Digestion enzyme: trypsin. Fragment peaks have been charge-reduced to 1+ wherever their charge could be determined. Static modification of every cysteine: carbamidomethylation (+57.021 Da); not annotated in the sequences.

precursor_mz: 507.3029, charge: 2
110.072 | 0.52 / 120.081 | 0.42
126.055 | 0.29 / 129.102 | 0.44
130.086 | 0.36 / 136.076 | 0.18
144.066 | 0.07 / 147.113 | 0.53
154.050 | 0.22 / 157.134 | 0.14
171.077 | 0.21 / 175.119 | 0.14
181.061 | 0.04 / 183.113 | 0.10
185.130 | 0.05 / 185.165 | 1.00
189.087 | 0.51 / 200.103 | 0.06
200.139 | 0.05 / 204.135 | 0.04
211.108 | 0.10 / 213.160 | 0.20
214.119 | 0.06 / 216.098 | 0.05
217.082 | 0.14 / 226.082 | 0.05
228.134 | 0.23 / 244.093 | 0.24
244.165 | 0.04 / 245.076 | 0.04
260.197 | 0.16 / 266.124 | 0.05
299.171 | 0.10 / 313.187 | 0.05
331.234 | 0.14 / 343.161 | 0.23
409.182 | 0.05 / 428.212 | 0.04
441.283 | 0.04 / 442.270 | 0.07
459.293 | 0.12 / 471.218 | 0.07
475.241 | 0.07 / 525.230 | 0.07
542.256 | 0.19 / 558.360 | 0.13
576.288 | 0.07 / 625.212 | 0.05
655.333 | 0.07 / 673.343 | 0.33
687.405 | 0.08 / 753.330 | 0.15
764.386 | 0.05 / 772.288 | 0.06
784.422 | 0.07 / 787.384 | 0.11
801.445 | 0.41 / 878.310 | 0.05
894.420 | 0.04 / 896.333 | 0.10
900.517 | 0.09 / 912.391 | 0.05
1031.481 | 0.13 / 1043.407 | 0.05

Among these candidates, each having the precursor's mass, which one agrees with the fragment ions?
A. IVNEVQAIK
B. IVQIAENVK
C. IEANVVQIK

Choice A, IVNEVQAIK. For the b and y ions, the match counts are 9 for A, 4 for B and 5 for C.

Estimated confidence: 99%
Peak annotations: y1 = 147.113, y2 = 260.197, y3 = 331.234, y4 = 459.293, y5 = 558.360, y6 = 687.405, y7 = 801.445, y8 = 900.517, b2 = 213.160, y1-H2O = 129.102, y1-NH3 = 130.086, y4-H2O = 441.283, y4-NH3 = 442.270, y7-NH3 = 784.422, a2 = 185.165, int VQA = 299.171, int QAI = 313.187, int VNE = 343.161, int EVQA = 428.212, int NEVQ = 471.218